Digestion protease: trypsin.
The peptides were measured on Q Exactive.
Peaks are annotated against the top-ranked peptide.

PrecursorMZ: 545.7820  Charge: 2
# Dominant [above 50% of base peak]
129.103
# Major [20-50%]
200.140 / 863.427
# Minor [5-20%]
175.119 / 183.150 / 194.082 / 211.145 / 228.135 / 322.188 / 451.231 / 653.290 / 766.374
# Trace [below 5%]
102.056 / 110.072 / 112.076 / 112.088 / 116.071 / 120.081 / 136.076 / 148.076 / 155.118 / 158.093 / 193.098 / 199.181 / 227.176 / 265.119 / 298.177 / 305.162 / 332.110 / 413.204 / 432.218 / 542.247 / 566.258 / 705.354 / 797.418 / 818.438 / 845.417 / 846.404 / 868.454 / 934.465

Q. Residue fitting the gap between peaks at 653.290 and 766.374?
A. The difference is 113.084, which corresponds to leucine or isoleucine (L/I), residue mass 113.084.

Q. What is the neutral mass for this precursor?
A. The expression (m/z − 1.00728) × 2 evaluates to 1089.549 Da.

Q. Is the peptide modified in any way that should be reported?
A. Yes, the following: carbamidomethylation on the N-terminus.

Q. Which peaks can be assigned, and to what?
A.
mz,ion
102.06,immonium E
112.09,immonium R-NH3
120.08,immonium F
129.10,a1
158.09,y1-NH3
175.12,y1
183.15,PL-CO internal
200.14,a2
211.15,PL internal
228.14,b2
298.18,PLS internal
305.16,y2-NH3
322.19,y2
332.11,SDE internal
413.20,PLSD internal
432.22,y7++
451.23,y3
542.25,PLSDE internal
566.26,y4
653.29,y5
766.37,y6
845.42,y7-H2O
846.40,y7-NH3
863.43,y7
934.47,y8

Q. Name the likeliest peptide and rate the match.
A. [Carbamidomethyl]-VAPLSDEFR [fairly high, 85%]

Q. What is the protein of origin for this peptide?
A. Apolipoprotein A-I (APOA1, A0A3Q2KK07), residues 120 to 128.

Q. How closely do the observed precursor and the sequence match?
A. The m/z should be 545.7800 in theory, so the error is +3.6 ppm.